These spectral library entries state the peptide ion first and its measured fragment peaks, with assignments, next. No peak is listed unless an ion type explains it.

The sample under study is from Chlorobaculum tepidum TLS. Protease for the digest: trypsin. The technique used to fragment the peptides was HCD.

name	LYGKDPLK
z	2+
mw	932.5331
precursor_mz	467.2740
M/Z;I [%];Annotation
183.149;22;int PL-28
186.123;10;int GK
211.144;13;int PL
249.159;62;a2
260.197;12;y2
277.155;7;b2
301.151;15;int GKD
326.171;4;int DPL
339.239;5;y3-18
349.186;4;int YGK
357.250;100;y3
410.732;11;y7^2
454.266;5;y4-18
464.213;26;int YGKD
472.276;12;y4
559.289;7;b5-18
577.298;16;b5
657.393;73;y6
674.349;11;b6
820.456;48;y7
Confidence: confident

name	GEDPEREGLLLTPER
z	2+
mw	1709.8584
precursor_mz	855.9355
M/Z;I [%];Annotation
187.071;3;b2
199.108;4;int TP
227.102;8;int PE
287.135;3;y2-17
383.202;3;y3-18
384.188;11;y3-17
401.214;5;y3
485.232;3;y4-17
502.263;6;y4
592.343;7;y10^2
615.345;5;y5
682.349;3;int PEREGL
696.882;6;y12-17^2
705.390;66;y12^2
705.892;100;y12^2 iso1
728.433;4;y6
762.906;5;y13^2
898.536;7;y8
983.443;3;b9
1027.578;7;y9
1166.642;4;y10-17
1295.686;4;y11-17
1310.668;3;b12
Confidence: confident

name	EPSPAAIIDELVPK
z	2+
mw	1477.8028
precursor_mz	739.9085
M/Z;I [%];Annotation
185.092;11;int PS
199.107;11;a2
209.092;12;b2-18
226.154;10;y2-18
240.134;19;int PAA
244.165;100;y2
256.129;12;int SPA
296.124;11;b3-18
325.224;11;y3-18
327.166;9;int SPAA
343.234;7;y3
353.219;14;int PAAI
358.161;36;int IDE
393.177;26;b4-18
457.228;12;int DELV
464.213;51;b5-18
471.245;23;int IIDE
535.251;35;b6-18
581.331;8;int PAAIID
583.345;7;y11^2
648.335;13;b7-18
666.343;7;b7
700.383;8;y6
813.470;18;y7
926.551;15;y8
997.591;18;y9
1068.627;9;y10
1165.675;7;y11
Confidence: confident